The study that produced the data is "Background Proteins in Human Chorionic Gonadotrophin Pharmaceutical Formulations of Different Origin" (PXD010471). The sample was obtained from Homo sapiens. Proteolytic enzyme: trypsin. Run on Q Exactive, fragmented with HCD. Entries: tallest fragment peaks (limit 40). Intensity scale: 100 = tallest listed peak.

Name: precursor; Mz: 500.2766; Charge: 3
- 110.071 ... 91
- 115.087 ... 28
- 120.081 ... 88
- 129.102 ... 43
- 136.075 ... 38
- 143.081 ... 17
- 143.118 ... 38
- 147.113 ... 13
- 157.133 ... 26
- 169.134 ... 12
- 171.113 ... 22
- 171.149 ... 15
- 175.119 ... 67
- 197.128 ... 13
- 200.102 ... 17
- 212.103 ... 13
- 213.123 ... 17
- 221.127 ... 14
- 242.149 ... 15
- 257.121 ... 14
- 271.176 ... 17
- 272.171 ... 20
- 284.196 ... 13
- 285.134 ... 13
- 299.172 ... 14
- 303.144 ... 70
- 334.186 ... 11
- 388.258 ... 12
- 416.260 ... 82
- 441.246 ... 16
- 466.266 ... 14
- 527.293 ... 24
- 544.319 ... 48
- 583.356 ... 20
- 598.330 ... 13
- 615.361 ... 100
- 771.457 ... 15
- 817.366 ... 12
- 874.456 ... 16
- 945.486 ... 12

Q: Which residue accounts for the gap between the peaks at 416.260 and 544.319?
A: The peaks are 128.059 apart, matching glutamine (Q) with residue mass 128.059.

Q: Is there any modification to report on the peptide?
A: No, there is none to report.

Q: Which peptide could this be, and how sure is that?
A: AAQGLLACGVAQGALR
Est. probability: 0.99

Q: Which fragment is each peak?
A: a2 at 115.087; b2 at 143.081; y1 at 175.119; GAL internal at 242.149; y2-NH3 at 271.176; GLL internal at 284.196; QGL internal at 299.172; y4 at 416.260; b5 at 441.246; y5-NH3 at 527.293; y5 at 544.319; y6-NH3 at 598.330; y6 at 615.361; y9 at 874.456; y10 at 945.486

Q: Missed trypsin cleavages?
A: Zero.

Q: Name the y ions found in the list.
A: y1, y4, y5, y6, y9 and y10.

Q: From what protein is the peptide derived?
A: Peptidoglycan recognition protein 1 (PGLYRP1, O75594), residues 147 to 162.

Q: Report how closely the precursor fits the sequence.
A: A theoretical m/z of 500.2768 puts the error at -0.4 ppm.